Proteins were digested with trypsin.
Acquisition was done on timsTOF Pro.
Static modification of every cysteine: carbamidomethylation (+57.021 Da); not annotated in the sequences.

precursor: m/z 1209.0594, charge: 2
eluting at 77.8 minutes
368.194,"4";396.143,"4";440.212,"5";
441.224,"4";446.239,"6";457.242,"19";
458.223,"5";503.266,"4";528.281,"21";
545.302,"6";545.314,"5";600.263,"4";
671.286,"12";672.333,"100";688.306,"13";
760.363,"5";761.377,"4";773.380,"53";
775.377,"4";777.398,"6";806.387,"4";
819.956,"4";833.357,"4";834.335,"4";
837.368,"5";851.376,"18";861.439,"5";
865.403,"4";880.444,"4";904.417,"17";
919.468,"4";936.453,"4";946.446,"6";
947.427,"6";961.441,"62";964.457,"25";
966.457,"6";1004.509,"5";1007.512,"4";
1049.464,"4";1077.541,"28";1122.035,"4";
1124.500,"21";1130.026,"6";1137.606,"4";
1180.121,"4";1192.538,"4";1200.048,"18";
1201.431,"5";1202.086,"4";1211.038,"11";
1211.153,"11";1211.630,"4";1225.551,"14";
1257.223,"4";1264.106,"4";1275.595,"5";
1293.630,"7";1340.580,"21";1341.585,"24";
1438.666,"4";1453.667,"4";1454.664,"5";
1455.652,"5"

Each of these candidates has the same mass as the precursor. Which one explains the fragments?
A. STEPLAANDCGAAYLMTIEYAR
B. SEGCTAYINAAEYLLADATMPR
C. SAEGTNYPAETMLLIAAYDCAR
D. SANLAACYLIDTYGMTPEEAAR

The answer is D.

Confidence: 0.99
Peak annotations: {"368.194": "b4-H2O+", "440.212": "b5-NH3+", "446.239": "y4+", "457.242": "b5+", "528.281": "b6+", "671.286": "b7-NH3+", "672.333": "y6+", "688.306": "b7+", "773.380": "y7+", "833.357": "b8-H2O+", "834.335": "b8-NH3+", "851.376": "b8+", "865.403": "y15++", "904.417": "y8+", "946.446": "b9-H2O+", "947.427": "b9-NH3+", "961.441": "y9+", "964.457": "b9+", "1077.541": "b10+", "1124.500": "y10+", "1130.026": "y20++", "1200.048": "precursor-H2O++", "1225.551": "y11+", "1275.595": "b12-H2O+", "1293.630": "b12+", "1340.580": "y12+", "1341.585": "y12+ 13C", "1438.666": "b13-H2O+", "1453.667": "y13+", "1454.664": "y13+ 13C"}